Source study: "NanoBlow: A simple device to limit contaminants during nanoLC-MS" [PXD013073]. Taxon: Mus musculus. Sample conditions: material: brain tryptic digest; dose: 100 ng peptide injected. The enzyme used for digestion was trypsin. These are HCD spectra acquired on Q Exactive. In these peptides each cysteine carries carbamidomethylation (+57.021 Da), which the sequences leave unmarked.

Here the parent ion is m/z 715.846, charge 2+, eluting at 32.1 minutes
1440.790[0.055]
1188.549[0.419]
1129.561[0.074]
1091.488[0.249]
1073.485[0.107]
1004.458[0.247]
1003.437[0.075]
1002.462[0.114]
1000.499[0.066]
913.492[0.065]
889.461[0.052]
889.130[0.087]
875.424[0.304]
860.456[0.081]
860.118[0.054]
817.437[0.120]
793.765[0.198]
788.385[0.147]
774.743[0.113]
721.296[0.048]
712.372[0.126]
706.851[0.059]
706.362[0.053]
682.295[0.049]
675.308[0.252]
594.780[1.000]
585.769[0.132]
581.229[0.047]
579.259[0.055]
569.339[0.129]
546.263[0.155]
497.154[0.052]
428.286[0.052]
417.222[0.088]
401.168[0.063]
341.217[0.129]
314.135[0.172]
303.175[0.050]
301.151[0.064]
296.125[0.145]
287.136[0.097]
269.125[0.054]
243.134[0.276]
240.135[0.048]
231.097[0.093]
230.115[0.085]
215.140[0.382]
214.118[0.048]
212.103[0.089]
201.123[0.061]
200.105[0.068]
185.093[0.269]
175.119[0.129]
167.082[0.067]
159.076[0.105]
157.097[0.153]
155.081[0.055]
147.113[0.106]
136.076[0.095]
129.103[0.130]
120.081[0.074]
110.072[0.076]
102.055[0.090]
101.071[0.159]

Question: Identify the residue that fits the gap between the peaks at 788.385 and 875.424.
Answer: The observed gap, 87.039, agrees with the residue mass of serine (S), 87.032.

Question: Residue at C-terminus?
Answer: Residue: arginine (R).

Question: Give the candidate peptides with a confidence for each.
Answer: LEPSESLEENQR, 0.99

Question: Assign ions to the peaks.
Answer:
mz,ion
594.780,y10(2+)
1188.549,y10
215.140,a2
875.424,y7
243.134,b2
185.093,int(PS)
675.308,y5
1091.488,y9
1004.458,y8
314.135,int(EPS)
101.071,Q immonium
546.263,y4
157.097,int(PS-28)
788.385,y6
296.125,int(EPS-18)
585.769,y10-18(2+)
175.119,y1
1073.485,y9-18
102.055,E immonium
417.222,y3
167.082,int(PS-18)
401.168,int(PSES)
201.123,int(SL)
303.175,y2

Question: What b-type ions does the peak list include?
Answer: b2.

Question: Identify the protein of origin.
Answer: Neurofibromin (Nf1, Q04690), residues 1328 to 1339.

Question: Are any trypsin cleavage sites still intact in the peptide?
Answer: Zero missed sites.

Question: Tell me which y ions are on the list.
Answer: y1, y2, y3, y4, y5, y6, y7, y8, y9 and y10.